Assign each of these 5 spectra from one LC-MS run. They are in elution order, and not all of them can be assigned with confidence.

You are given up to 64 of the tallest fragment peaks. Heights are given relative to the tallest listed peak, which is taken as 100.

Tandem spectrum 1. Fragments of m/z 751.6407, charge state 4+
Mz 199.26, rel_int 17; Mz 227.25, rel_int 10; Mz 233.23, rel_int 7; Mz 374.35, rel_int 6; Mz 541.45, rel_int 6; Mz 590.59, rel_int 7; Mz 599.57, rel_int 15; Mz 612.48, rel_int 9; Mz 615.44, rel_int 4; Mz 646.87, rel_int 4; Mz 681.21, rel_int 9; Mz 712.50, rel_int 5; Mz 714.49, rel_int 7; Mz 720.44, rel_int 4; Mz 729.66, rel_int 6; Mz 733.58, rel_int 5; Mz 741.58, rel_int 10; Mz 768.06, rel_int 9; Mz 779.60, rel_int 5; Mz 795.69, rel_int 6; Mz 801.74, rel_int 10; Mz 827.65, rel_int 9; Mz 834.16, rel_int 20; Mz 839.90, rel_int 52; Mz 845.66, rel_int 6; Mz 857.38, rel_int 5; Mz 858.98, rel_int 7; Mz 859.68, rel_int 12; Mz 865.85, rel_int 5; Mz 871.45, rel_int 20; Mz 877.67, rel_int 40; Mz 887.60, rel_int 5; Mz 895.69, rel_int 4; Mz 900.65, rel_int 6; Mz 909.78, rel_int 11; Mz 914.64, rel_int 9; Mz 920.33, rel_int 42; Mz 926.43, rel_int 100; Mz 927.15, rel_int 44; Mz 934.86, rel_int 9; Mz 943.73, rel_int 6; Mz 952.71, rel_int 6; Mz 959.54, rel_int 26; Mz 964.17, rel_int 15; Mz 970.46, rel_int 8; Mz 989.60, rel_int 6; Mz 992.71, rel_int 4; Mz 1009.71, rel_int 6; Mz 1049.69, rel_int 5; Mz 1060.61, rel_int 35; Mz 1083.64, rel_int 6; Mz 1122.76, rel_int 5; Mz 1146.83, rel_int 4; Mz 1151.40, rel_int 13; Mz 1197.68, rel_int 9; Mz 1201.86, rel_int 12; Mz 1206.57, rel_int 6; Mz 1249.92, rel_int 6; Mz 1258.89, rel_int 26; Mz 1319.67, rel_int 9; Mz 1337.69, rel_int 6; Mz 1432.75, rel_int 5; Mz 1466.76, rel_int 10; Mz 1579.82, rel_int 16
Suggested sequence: IIFINTGFLDRTGDEIHTSMEAGPVIR selected as M+1, probability 98%
PTMs: none
Peak labels:
Mz 199.26, rel_int 17, id a2; Mz 227.25, rel_int 10, id b2; Mz 233.23, rel_int 7, id ?; Mz 374.35, rel_int 6, id b3; Mz 541.45, rel_int 6, id y5; Mz 590.59, rel_int 7, id ?; Mz 599.57, rel_int 15, id y11(2+); Mz 612.48, rel_int 9, id y6; Mz 615.44, rel_int 4, id ?; Mz 646.87, rel_int 4, id ?; Mz 681.21, rel_int 9, id ?; Mz 712.50, rel_int 5, id ?; Mz 714.49, rel_int 7, id ?; Mz 720.44, rel_int 4, id y13(2+); Mz 729.66, rel_int 6, id ?; Mz 733.58, rel_int 5, id ?; Mz 741.58, rel_int 10, id y7; Mz 768.06, rel_int 9, id y21(3+); Mz 779.60, rel_int 5, id ?; Mz 795.69, rel_int 6, id ?; Mz 801.74, rel_int 10, id y22(3+); Mz 827.65, rel_int 9, id ?; Mz 834.16, rel_int 20, id ?; Mz 839.90, rel_int 52, id y23(3+); Mz 845.66, rel_int 6, id ?; Mz 857.38, rel_int 5, id ?; Mz 858.98, rel_int 7, id ?; Mz 859.68, rel_int 12, id ?; Mz 865.85, rel_int 5, id ?; Mz 871.45, rel_int 20, id y24-H2O(3+) or y24-NH3(3+); Mz 877.67, rel_int 40, id ?; Mz 887.60, rel_int 5, id ?; Mz 895.69, rel_int 4, id ?; Mz 900.65, rel_int 6, id ?; Mz 909.78, rel_int 11, id ?; Mz 914.64, rel_int 9, id ?; Mz 920.33, rel_int 42, id y25-H2O(3+); Mz 926.43, rel_int 100, id y25(3+); Mz 927.15, rel_int 44, id ?; Mz 934.86, rel_int 9, id y17(2+); Mz 943.73, rel_int 6, id ?; Mz 952.71, rel_int 6, id ?; Mz 959.54, rel_int 26, id y9; Mz 964.17, rel_int 15, id y26(3+); Mz 970.46, rel_int 8, id ?; Mz 989.60, rel_int 6, id ?; Mz 992.71, rel_int 4, id y18(2+); Mz 1009.71, rel_int 6, id ?; Mz 1049.69, rel_int 5, id ?; Mz 1060.61, rel_int 35, id y10; Mz 1083.64, rel_int 6, id ?; Mz 1122.76, rel_int 5, id ?; Mz 1146.83, rel_int 4, id ?; Mz 1151.40, rel_int 13, id y21(2+); Mz 1197.68, rel_int 9, id y11; Mz 1201.86, rel_int 12, id y22(2+); Mz 1206.57, rel_int 6, id ?; Mz 1249.92, rel_int 6, id ?; Mz 1258.89, rel_int 26, id y23(2+); Mz 1319.67, rel_int 9, id ?; Mz 1337.69, rel_int 6, id ?; Mz 1432.75, rel_int 5, id ?; Mz 1466.76, rel_int 10, id ?; Mz 1579.82, rel_int 16, id ?

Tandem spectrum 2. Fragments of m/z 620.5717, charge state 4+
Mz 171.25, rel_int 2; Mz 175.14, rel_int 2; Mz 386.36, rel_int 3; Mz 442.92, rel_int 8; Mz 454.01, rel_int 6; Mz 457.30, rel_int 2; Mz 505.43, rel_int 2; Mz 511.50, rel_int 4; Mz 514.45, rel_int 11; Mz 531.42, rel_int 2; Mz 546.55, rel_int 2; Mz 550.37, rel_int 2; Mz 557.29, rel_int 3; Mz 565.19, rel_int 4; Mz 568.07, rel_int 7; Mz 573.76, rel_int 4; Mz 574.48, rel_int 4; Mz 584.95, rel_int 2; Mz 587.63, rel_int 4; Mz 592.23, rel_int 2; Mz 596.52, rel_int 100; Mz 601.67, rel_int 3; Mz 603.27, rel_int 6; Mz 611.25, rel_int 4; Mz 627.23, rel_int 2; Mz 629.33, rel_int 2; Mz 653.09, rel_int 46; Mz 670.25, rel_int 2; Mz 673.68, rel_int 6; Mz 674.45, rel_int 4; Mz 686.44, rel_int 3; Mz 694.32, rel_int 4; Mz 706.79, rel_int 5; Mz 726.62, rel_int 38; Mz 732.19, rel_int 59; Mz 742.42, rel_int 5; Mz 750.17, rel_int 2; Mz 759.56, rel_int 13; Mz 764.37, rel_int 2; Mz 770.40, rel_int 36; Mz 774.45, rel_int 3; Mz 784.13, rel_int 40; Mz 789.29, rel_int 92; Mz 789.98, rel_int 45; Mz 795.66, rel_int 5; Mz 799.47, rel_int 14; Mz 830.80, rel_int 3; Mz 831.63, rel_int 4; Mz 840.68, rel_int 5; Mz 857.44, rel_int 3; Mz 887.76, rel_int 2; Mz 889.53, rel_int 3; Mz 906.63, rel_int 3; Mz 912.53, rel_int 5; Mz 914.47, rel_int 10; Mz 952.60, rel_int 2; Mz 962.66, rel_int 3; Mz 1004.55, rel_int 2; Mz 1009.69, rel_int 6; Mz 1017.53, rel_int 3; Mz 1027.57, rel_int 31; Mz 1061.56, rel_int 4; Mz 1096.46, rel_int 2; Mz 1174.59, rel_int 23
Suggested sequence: LGDLRDELDFLGLDREAFVER selected as M+1, probability 99%
PTMs: none
Peak labels:
Mz 171.25, rel_int 2, id b2; Mz 175.14, rel_int 2, id y1; Mz 386.36, rel_int 3, id ?; Mz 442.92, rel_int 8, id ?; Mz 454.01, rel_int 6, id ?; Mz 457.30, rel_int 2, id ?; Mz 505.43, rel_int 2, id ?; Mz 511.50, rel_int 4, id ?; Mz 514.45, rel_int 11, id b9(2+); Mz 531.42, rel_int 2, id ?; Mz 546.55, rel_int 2, id ?; Mz 550.37, rel_int 2, id y4; Mz 557.29, rel_int 3, id ?; Mz 565.19, rel_int 4, id ?; Mz 568.07, rel_int 7, id ?; Mz 573.76, rel_int 4, id ?; Mz 574.48, rel_int 4, id ?; Mz 584.95, rel_int 2, id ?; Mz 587.63, rel_int 4, id ?; Mz 592.23, rel_int 2, id ?; Mz 596.52, rel_int 100, id y10(2+); Mz 601.67, rel_int 3, id ?; Mz 603.27, rel_int 6, id y5-H2O; Mz 611.25, rel_int 4, id ?; Mz 627.23, rel_int 2, id ?; Mz 629.33, rel_int 2, id ?; Mz 653.09, rel_int 46, id y11(2+); Mz 670.25, rel_int 2, id ?; Mz 673.68, rel_int 6, id ?; Mz 674.45, rel_int 4, id ?; Mz 686.44, rel_int 3, id ?; Mz 694.32, rel_int 4, id ?; Mz 706.79, rel_int 5, id ?; Mz 726.62, rel_int 38, id y12(2+); Mz 732.19, rel_int 59, id y18(3+); Mz 742.42, rel_int 5, id ?; Mz 750.17, rel_int 2, id ?; Mz 759.56, rel_int 13, id ?; Mz 764.37, rel_int 2, id ?; Mz 770.40, rel_int 36, id y19(3+); Mz 774.45, rel_int 3, id ?; Mz 784.13, rel_int 40, id y13(2+); Mz 789.29, rel_int 92, id y20(3+); Mz 789.98, rel_int 45, id ?; Mz 795.66, rel_int 5, id ?; Mz 799.47, rel_int 14, id b7; Mz 830.80, rel_int 3, id ?; Mz 831.63, rel_int 4, id ?; Mz 840.68, rel_int 5, id y14(2+); Mz 857.44, rel_int 3, id ?; Mz 887.76, rel_int 2, id ?; Mz 889.53, rel_int 3, id y7-NH3; Mz 906.63, rel_int 3, id y7; Mz 912.53, rel_int 5, id b8; Mz 914.47, rel_int 10, id ?; Mz 952.60, rel_int 2, id ?; Mz 962.66, rel_int 3, id y16(2+); Mz 1004.55, rel_int 2, id y8-NH3; Mz 1009.69, rel_int 6, id ?; Mz 1017.53, rel_int 3, id ?; Mz 1027.57, rel_int 31, id b9; Mz 1061.56, rel_int 4, id ?; Mz 1096.46, rel_int 2, id ?; Mz 1174.59, rel_int 23, id b10

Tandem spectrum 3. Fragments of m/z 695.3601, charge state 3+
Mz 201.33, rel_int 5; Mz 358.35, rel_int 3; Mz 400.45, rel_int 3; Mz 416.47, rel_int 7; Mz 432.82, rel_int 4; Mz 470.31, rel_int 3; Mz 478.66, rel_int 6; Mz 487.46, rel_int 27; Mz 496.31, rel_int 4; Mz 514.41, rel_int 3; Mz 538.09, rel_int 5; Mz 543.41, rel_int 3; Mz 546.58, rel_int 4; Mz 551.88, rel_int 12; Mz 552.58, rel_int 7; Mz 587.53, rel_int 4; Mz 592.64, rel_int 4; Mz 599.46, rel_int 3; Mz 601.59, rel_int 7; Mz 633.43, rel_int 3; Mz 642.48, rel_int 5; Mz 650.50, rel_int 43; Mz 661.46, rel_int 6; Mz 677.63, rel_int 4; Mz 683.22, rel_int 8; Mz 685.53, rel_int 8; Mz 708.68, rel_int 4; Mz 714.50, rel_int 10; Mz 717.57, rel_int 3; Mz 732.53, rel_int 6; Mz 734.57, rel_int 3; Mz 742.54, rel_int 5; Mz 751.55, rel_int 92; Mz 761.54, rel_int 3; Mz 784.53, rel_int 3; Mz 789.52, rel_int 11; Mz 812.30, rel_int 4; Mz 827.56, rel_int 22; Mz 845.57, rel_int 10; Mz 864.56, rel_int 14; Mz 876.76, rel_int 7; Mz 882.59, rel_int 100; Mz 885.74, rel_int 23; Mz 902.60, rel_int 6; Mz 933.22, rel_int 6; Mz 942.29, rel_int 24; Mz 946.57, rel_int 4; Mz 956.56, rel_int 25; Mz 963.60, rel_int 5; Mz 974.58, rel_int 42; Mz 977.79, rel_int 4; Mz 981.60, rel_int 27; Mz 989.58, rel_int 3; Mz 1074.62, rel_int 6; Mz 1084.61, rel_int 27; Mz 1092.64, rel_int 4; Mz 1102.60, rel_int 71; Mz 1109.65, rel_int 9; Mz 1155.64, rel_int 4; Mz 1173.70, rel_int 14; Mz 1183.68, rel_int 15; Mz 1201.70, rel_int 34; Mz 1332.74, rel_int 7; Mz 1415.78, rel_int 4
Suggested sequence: EAIFRDLEQVMTYAQLR selected as M+1, probability 99%
PTMs: none
Peak labels:
Mz 201.33, rel_int 5, id ?; Mz 358.35, rel_int 3, id ?; Mz 400.45, rel_int 3, id ?; Mz 416.47, rel_int 7, id y3; Mz 432.82, rel_int 4, id ?; Mz 470.31, rel_int 3, id y4-NH3; Mz 478.66, rel_int 6, id ?; Mz 487.46, rel_int 27, id y4; Mz 496.31, rel_int 4, id ?; Mz 514.41, rel_int 3, id ?; Mz 538.09, rel_int 5, id ?; Mz 543.41, rel_int 3, id ?; Mz 546.58, rel_int 4, id ?; Mz 551.88, rel_int 12, id b9(2+); Mz 552.58, rel_int 7, id ?; Mz 587.53, rel_int 4, id ?; Mz 592.64, rel_int 4, id ?; Mz 599.46, rel_int 3, id b5-H2O; Mz 601.59, rel_int 7, id b10(2+); Mz 633.43, rel_int 3, id y5-NH3; Mz 642.48, rel_int 5, id ?; Mz 650.50, rel_int 43, id y5; Mz 661.46, rel_int 6, id ?; Mz 677.63, rel_int 4, id ?; Mz 683.22, rel_int 8, id ?; Mz 685.53, rel_int 8, id ?; Mz 708.68, rel_int 4, id ?; Mz 714.50, rel_int 10, id b6-H2O; Mz 717.57, rel_int 3, id b12(2+); Mz 732.53, rel_int 6, id b6; Mz 734.57, rel_int 3, id ?; Mz 742.54, rel_int 5, id ?; Mz 751.55, rel_int 92, id y6; Mz 761.54, rel_int 3, id ?; Mz 784.53, rel_int 3, id ?; Mz 789.52, rel_int 11, id ?; Mz 812.30, rel_int 4, id ?; Mz 827.56, rel_int 22, id b7-H2O; Mz 845.57, rel_int 10, id b7; Mz 864.56, rel_int 14, id y7-H2O; Mz 876.76, rel_int 7, id ?; Mz 882.59, rel_int 100, id y7; Mz 885.74, rel_int 23, id y14(2+); Mz 902.60, rel_int 6, id ?; Mz 933.22, rel_int 6, id ?; Mz 942.29, rel_int 24, id y15(2+); Mz 946.57, rel_int 4, id ?; Mz 956.56, rel_int 25, id b8-H2O; Mz 963.60, rel_int 5, id y8-H2O; Mz 974.58, rel_int 42, id b8; Mz 977.79, rel_int 4, id y16(2+); Mz 981.60, rel_int 27, id y8; Mz 989.58, rel_int 3, id ?; Mz 1074.62, rel_int 6, id ?; Mz 1084.61, rel_int 27, id b9-H2O; Mz 1092.64, rel_int 4, id y9-NH3; Mz 1102.60, rel_int 71, id b9; Mz 1109.65, rel_int 9, id y9; Mz 1155.64, rel_int 4, id ?; Mz 1173.70, rel_int 14, id a10; Mz 1183.68, rel_int 15, id b10-H2O; Mz 1201.70, rel_int 34, id b10; Mz 1332.74, rel_int 7, id b11; Mz 1415.78, rel_int 4, id b12-H2O

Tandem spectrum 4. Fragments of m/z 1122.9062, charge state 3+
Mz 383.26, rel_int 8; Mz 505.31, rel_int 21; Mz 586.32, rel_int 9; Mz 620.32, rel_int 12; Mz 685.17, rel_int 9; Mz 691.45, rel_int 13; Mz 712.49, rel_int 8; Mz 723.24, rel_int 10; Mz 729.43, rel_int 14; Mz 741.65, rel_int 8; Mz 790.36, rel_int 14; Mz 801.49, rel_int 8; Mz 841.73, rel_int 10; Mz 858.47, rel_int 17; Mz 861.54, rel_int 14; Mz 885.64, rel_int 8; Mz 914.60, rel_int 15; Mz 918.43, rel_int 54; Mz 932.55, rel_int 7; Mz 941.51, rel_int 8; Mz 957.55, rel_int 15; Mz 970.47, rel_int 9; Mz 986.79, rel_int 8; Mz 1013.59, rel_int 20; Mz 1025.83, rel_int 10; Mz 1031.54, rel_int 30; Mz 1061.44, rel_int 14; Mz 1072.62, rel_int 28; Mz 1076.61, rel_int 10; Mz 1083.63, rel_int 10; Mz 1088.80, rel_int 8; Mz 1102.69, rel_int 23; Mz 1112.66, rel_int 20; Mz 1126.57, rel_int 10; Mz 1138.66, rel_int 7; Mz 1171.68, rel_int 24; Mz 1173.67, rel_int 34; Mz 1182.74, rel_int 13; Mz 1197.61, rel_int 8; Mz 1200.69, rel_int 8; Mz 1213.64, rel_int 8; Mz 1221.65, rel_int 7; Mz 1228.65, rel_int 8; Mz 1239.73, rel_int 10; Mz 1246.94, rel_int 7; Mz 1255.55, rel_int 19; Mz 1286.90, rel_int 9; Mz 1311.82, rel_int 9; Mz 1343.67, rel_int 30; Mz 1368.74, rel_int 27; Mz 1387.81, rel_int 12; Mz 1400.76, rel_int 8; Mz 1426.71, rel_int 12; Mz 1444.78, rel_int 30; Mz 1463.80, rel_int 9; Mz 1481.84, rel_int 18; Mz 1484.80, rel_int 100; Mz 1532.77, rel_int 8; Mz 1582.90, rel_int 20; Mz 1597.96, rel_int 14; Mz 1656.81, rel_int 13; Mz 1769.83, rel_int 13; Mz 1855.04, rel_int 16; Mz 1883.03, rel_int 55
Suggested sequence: RSELSGVEVDVGDTPDLLPTIAALGAVADGD[+57.0215]TR, probability 60% or RSELSGVEVDVGDTPDLLPTIAALGAVAD[+57.0215]GDTR, probability 10%
The site of the modification is ambiguous.
Peak labels, assuming the first:
Mz 383.26, rel_int 8, id ?; Mz 505.31, rel_int 21, id y4; Mz 586.32, rel_int 9, id b11(2+); Mz 620.32, rel_int 12, id y5; Mz 685.17, rel_int 9, id ?; Mz 691.45, rel_int 13, id y6; Mz 712.49, rel_int 8, id b7-NH3; Mz 723.24, rel_int 10, id b14(2+); Mz 729.43, rel_int 14, id b7; Mz 741.65, rel_int 8, id ?; Mz 790.36, rel_int 14, id y7; Mz 801.49, rel_int 8, id ?; Mz 841.73, rel_int 10, id ?; Mz 858.47, rel_int 17, id b8; Mz 861.54, rel_int 14, id y8; Mz 885.64, rel_int 8, id b17(2+); Mz 914.60, rel_int 15, id ?; Mz 918.43, rel_int 54, id y9; Mz 932.55, rel_int 7, id ?; Mz 941.51, rel_int 8, id ?; Mz 957.55, rel_int 15, id b9; Mz 970.47, rel_int 9, id ?; Mz 986.79, rel_int 8, id ?; Mz 1013.59, rel_int 20, id y10-H2O; Mz 1025.83, rel_int 10, id ?; Mz 1031.54, rel_int 30, id y10; Mz 1061.44, rel_int 14, id ?; Mz 1072.62, rel_int 28, id b10; Mz 1076.61, rel_int 10, id ?; Mz 1083.63, rel_int 10, id ?; Mz 1088.80, rel_int 8, id b21-H2O(2+); Mz 1102.69, rel_int 23, id y11; Mz 1112.66, rel_int 20, id ?; Mz 1126.57, rel_int 10, id ?; Mz 1138.66, rel_int 7, id ?; Mz 1171.68, rel_int 24, id b11; Mz 1173.67, rel_int 34, id y12; Mz 1182.74, rel_int 13, id ?; Mz 1197.61, rel_int 8, id ?; Mz 1200.69, rel_int 8, id a12; Mz 1213.64, rel_int 8, id ?; Mz 1221.65, rel_int 7, id ?; Mz 1228.65, rel_int 8, id b12; Mz 1239.73, rel_int 10, id ?; Mz 1246.94, rel_int 7, id ?; Mz 1255.55, rel_int 19, id y25(2+); Mz 1286.90, rel_int 9, id ?; Mz 1311.82, rel_int 9, id ?; Mz 1343.67, rel_int 30, id b13; Mz 1368.74, rel_int 27, id ?; Mz 1387.81, rel_int 12, id y14; Mz 1400.76, rel_int 8, id ?; Mz 1426.71, rel_int 12, id b14-H2O; Mz 1444.78, rel_int 30, id b14; Mz 1463.80, rel_int 9, id ?; Mz 1481.84, rel_int 18, id ?; Mz 1484.80, rel_int 100, id y15; Mz 1532.77, rel_int 8, id ?; Mz 1582.90, rel_int 20, id ?; Mz 1597.96, rel_int 14, id y16; Mz 1656.81, rel_int 13, id b16; Mz 1769.83, rel_int 13, id b17; Mz 1855.04, rel_int 16, id ?; Mz 1883.03, rel_int 55, id b18

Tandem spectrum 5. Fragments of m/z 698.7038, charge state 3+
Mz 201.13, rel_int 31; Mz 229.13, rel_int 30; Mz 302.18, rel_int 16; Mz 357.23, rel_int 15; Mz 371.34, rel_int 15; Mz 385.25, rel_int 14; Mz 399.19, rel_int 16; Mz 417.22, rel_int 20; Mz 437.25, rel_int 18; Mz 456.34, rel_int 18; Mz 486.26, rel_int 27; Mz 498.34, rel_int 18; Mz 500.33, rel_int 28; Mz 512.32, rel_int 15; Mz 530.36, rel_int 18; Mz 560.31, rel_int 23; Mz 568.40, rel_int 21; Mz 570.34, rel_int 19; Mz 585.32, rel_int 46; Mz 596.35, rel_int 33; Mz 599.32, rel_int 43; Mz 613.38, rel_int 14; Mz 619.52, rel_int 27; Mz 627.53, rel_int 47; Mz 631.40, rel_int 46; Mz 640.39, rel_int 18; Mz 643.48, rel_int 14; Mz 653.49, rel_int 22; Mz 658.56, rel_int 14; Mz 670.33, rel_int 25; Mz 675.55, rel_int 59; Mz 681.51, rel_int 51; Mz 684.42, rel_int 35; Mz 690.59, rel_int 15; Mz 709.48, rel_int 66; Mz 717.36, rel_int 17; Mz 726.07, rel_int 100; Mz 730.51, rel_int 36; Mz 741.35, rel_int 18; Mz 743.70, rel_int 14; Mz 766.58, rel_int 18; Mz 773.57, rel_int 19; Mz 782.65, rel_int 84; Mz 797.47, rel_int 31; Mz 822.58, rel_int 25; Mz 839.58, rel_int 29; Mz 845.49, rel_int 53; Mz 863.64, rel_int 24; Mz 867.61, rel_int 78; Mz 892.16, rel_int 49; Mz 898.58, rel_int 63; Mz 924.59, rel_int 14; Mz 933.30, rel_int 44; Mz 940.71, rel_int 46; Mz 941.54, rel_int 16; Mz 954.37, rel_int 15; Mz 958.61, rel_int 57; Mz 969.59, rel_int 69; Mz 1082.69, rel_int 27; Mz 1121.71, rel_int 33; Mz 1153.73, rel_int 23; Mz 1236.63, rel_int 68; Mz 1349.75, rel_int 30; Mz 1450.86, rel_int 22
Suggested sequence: DLMGLLTLDYLDVAAKEGR selected as M+1, probability 99%
PTMs: none
Peak labels:
Mz 201.13, rel_int 31, id a2; Mz 229.13, rel_int 30, id b2; Mz 302.18, rel_int 16, id ?; Mz 357.23, rel_int 15, id ?; Mz 371.34, rel_int 15, id ?; Mz 385.25, rel_int 14, id ?; Mz 399.19, rel_int 16, id b4-H2O; Mz 417.22, rel_int 20, id b4; Mz 437.25, rel_int 18, id ?; Mz 456.34, rel_int 18, id ?; Mz 486.26, rel_int 27, id ?; Mz 498.34, rel_int 18, id ?; Mz 500.33, rel_int 28, id ?; Mz 512.32, rel_int 15, id b5-H2O; Mz 530.36, rel_int 18, id b5; Mz 560.31, rel_int 23, id y5; Mz 568.40, rel_int 21, id b10(2+); Mz 570.34, rel_int 19, id ?; Mz 585.32, rel_int 46, id ?; Mz 596.35, rel_int 33, id ?; Mz 599.32, rel_int 43, id ?; Mz 613.38, rel_int 14, id y6-H2O; Mz 619.52, rel_int 27, id ?; Mz 627.53, rel_int 47, id ?; Mz 631.40, rel_int 46, id y6; Mz 640.39, rel_int 18, id ?; Mz 643.48, rel_int 14, id b6; Mz 653.49, rel_int 22, id ?; Mz 658.56, rel_int 14, id ?; Mz 670.33, rel_int 25, id ?; Mz 675.55, rel_int 59, id y12(2+); Mz 681.51, rel_int 51, id ?; Mz 684.42, rel_int 35, id ?; Mz 690.59, rel_int 15, id ?; Mz 709.48, rel_int 66, id ?; Mz 717.36, rel_int 17, id ?; Mz 726.07, rel_int 100, id y13(2+); Mz 730.51, rel_int 36, id y7; Mz 741.35, rel_int 18, id ?; Mz 743.70, rel_int 14, id ?; Mz 766.58, rel_int 18, id ?; Mz 773.57, rel_int 19, id y14-H2O(2+); Mz 782.65, rel_int 84, id y14(2+); Mz 797.47, rel_int 31, id ?; Mz 822.58, rel_int 25, id ?; Mz 839.58, rel_int 29, id ?; Mz 845.49, rel_int 53, id y8; Mz 863.64, rel_int 24, id ?; Mz 867.61, rel_int 78, id y16(2+); Mz 892.16, rel_int 49, id ?; Mz 898.58, rel_int 63, id ?; Mz 924.59, rel_int 14, id ?; Mz 933.30, rel_int 44, id y17(2+); Mz 940.71, rel_int 46, id ?; Mz 941.54, rel_int 16, id ?; Mz 954.37, rel_int 15, id ?; Mz 958.61, rel_int 57, id y9; Mz 969.59, rel_int 69, id ?; Mz 1082.69, rel_int 27, id ?; Mz 1121.71, rel_int 33, id y10; Mz 1153.73, rel_int 23, id ?; Mz 1236.63, rel_int 68, id y11; Mz 1349.75, rel_int 30, id y12; Mz 1450.86, rel_int 22, id y13

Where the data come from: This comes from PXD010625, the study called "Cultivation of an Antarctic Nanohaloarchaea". The study cultivates the Antarctic nanohaloarchaeon Candidatus Nanohaloarchaeum antarcticus and shows it depends on the haloarchaeal host Halorubrum lacusprofundi. Proteomics of an enrichment co-culture rich in the nanohaloarchaeon assessed its metabolic pathways and the very large SPEARE protein. Protein from one culture was separated by gel electrophoresis into molecular-weight slices, and each slice was analysed. Experimental condition: run type: fraction series; organism: Candidatus Nanohaloarchaeum antarcticus with Halorubrum lacusprofundi (enrichment co-culture); material: cells (whole cell protein extract); extract: SDS-PAGE gel slice, in-gel trypsin digest; fraction: gel slice 52-95 kDa. The digest was prepared with trypsin. MS instrument: Orbitrap Fusion Lumos. Fragments were measured at unit resolution, so match them within 0.5 m/z.